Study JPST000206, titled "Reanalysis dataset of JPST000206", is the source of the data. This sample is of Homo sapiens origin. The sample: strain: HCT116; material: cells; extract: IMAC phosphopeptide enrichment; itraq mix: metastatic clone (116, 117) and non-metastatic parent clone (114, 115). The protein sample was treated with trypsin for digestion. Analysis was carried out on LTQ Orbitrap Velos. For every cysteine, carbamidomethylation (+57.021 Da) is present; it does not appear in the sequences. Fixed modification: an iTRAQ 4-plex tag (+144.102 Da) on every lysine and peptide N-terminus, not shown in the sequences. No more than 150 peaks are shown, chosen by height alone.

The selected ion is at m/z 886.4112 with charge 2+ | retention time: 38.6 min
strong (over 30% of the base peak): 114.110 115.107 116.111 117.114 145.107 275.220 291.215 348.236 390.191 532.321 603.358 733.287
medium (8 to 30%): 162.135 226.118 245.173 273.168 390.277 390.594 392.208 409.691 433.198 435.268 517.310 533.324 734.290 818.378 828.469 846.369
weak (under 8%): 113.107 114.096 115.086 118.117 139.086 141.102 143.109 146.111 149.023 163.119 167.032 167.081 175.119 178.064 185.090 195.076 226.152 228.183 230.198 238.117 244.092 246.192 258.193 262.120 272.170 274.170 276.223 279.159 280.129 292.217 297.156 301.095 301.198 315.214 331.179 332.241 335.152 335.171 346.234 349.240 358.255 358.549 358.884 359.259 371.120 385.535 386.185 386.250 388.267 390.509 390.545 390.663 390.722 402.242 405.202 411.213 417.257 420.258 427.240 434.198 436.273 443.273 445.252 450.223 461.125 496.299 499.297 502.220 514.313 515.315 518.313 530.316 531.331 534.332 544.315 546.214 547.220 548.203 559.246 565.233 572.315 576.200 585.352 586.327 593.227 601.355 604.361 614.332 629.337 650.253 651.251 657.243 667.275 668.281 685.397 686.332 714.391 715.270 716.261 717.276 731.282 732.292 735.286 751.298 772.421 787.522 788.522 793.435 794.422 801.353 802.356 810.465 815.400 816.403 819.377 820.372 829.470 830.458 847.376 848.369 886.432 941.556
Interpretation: QCCGT[Phospho]LPQAPSGK
Conf.: 99%
Calculated mass: 1770.8038 Da
Share of listed intensity explained: 65%
Cleavages seen: 11 of 12
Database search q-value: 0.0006
From protein: Proton-coupled zinc antiporter SLC30A1 (SLC30A1, Q9Y6M5)
Location: 445-457
Measured neutral mass: 1770.808 Da
Peak annotations: reporter ion at 114.110, reporter ion at 115.107, reporter ion at 116.111, reporter ion at 117.114, reporter ion iso1 at 118.117, int PS-H2O at 167.081, int PS at 185.090, int PQ at 226.118, a(1) at 245.173, b(1) at 273.168, b(1) iso1 at 274.170, y(1) at 291.215, y(1) iso1 at 292.217, int PQA at 297.156, y(2) at 348.236, y(2) iso1 at 349.240, a(2) at 405.202, y(3)-H2O at 417.257, b(2) at 433.198, b(2) iso1 at 434.198, y(3) at 435.268, y(3) iso1 at 436.273, y(4)-H2O at 514.313, y(4)-H2O iso1 at 515.315, y(4) at 532.321, y(4) iso1 at 533.324, y(4) iso2 at 534.332, a(3) at 565.233, b(3)-NH3 at 576.200, y(5)-H2O at 585.352, y(5)-NH3 at 586.327, b(3) at 593.227, y(5) at 603.358, y(5) iso1 at 604.361, b(4) at 650.253, b(4) iso1 at 651.251, y(6)-NH3 at 714.391, b(5)-H3PO4 at 733.287, b(5)-H3PO4 iso1 at 734.290, y(7)-H2O at 810.465, y(7) at 828.469, y(7) iso1 at 829.470, b(6)-H3PO4 at 846.369, b(6)-H3PO4 iso1 at 847.376, y(8) at 941.556